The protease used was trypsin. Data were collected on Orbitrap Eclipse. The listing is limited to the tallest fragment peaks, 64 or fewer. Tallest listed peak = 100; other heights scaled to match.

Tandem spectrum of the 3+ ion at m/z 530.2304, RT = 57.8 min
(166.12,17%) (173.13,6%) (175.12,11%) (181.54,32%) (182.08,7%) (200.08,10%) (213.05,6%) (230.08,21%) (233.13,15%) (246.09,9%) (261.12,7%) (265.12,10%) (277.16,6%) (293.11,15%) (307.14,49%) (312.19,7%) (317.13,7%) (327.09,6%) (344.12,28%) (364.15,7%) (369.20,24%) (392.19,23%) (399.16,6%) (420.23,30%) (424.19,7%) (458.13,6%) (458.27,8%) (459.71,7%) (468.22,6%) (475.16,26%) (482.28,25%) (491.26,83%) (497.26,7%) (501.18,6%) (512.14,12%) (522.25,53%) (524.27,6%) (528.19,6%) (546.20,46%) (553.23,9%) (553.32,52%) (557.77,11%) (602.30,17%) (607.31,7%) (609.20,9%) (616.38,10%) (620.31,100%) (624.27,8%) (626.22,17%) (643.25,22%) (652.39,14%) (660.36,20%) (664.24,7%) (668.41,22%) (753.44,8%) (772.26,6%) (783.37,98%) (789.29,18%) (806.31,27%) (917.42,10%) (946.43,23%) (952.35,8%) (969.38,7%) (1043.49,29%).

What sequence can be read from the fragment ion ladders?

With a charge of 3+, the precursor at m/z 530.2304 amounts to 1587.669 Da as a neutral molecule.

The y-ion series, read from the C-terminus, with a start of 19.018 (water plus a proton):
y2 307.14: +288.12 = a gap that fits C(+57.02) + K (order open)
y3 420.23: +113.09 = L/I
y4 491.26: +71.03 = A
y5 620.31: +129.05 = E
y6 783.37: +163.06 = Y
y7 946.43: +163.06 = Y
y8 1043.49: +97.06 = P
Step from the final y ion to the whole peptide (MH+): 545.19 = an unassigned stretch

Starting from a proton (1.007), the b series reads from the N-terminus:
b2 230.08: +229.07 = a gap that fits D + N (order open)
b3 344.12: +114.04 = N
b4 475.16: +131.04 = M
b5 546.20: +71.04 = A
b6 643.25: +97.05 = P
b7 806.31: +163.06 = Y
b8 969.38: +163.07 = Y

That gives <gap 229.07>NMAPYYEAL<gap 288.12>; these steps do not settle the rest. Each L may be isoleucine.

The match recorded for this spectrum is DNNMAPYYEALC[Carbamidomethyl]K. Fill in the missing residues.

DN weighs 229.070, for the gap of 229.07.
C[Carbamidomethyl]K weighs 288.126, for the gap of 288.12.
Its calculated mass is 1587.670 Da, and the precursor gives 1587.669.

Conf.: 0.99
Matched peaks: 307.14 is y(2) | 420.23 is y(3) | 491.26 is y(4) | 620.31 is y(5) | 783.37 is y(6) | 392.19 is y(6)++ | 946.43 is y(7) | 1043.49 is y(8) | 522.25 is y(8)++ | 557.77 is y(9)++ | 230.08 is b(2) | 344.12 is b(3) | 475.16 is b(4) | 546.20 is b(5) | 643.25 is b(6) | 806.31 is b(7) | 969.38 is b(8) | 602.30 is y(5)-H2O | 213.05 is b(2)-NH3 | 327.09 is b(3)-NH3 | 458.13 is b(4)-NH3 | 528.19 is b(5)-H2O | 626.22 is b(6)-NH3 | 789.29 is b(7)-NH3 | 952.35 is b(8)-NH3 | 233.13 is internal-PY-CO | 246.09 is internal-NM | 261.12 is internal-PY | 265.12 is internal-YE-CO | 293.11 is internal-YE | 317.13 is internal-NMA | 364.15 is internal-YEA | 424.19 is internal-PYY | 553.23 is internal-PYYE | 624.27 is internal-PYYEA